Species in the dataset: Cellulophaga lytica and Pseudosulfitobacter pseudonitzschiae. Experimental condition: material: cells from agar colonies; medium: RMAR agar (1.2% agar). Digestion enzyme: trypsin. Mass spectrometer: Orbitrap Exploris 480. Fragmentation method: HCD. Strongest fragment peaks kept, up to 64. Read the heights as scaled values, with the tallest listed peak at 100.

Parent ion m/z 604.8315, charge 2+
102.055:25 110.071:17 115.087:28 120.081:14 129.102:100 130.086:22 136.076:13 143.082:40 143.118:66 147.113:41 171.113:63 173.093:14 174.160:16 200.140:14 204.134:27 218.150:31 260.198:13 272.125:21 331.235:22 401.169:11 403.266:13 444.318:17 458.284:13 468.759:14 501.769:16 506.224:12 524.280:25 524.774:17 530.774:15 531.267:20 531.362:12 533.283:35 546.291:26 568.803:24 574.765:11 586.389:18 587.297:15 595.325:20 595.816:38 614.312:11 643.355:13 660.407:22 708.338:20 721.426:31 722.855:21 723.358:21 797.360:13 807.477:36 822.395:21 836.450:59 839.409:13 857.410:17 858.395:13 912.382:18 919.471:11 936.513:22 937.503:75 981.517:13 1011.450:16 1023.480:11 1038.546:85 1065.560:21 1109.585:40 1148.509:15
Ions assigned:
y1-H2O 129.102
y1-NH3 130.086
Imm-Y 136.076
a2 143.118
y1 147.113
b2 171.113
int. AT 173.093
y2-H2O 200.140
y2 218.150
y3 331.235
y4 444.318
int. DNYL 506.224
y10-H2O(2+) 546.291
y6 721.426
y7 836.450
y8 937.503
y9 1038.546
y10 1109.585
Top candidate: VATTDNYLIAK (confident, 99%)
Elemental formula: C54H89N13O18
Calculated mass: 1207.6449 Da
Backbone bonds with an ion: 9 of 10
From protein: Peptidase M23 (Celly_0022, F0RFB5)
Protein positions: 357-367
Protein's organism: Cellulophaga lytica
Order not shown by the fragments: N6-Y7